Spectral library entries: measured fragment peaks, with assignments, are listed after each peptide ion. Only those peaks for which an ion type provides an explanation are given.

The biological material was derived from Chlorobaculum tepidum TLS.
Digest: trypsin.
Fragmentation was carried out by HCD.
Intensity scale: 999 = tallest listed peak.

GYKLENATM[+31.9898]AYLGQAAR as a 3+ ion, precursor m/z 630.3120
186.087;67 = int(NA)
193.097;67 = a2
215.139;144 = int(LE-CO)
229.130;29 = y2-NH3
243.134;143 = int(LE)
246.156;41 = y2
247.075;35 = int(TM[+31.9898]-H2O)
257.124;36 = int(GQA)
265.086;50 = int(TM[+31.9898])
300.168;30 = y3-NH3
317.193;71 = y3
318.112;38 = int(ATM[+31.9898]-H2O)
336.122;33 = int(ATM[+31.9898])
398.138;33 = int(M[+31.9898]AY)
444.261;26 = b4-H2O
445.252;85 = y4
462.272;40 = b4
485.247;46 = y5-NH3
502.274;999 = y5
556.258;27 = b10++
591.313;50 = b5
615.358;625 = y6
705.356;28 = b6
776.393;69 = b7
778.421;308 = y7
849.457;252 = y8
859.425;39 = b8-H2O
1012.488;187 = y9
1040.471;66 = b9
1094.487;35 = b10-NH3
1111.508;137 = b10
1113.526;33 = y10
1246.578;30 = a11
1274.573;55 = b11
Probability correct: 90%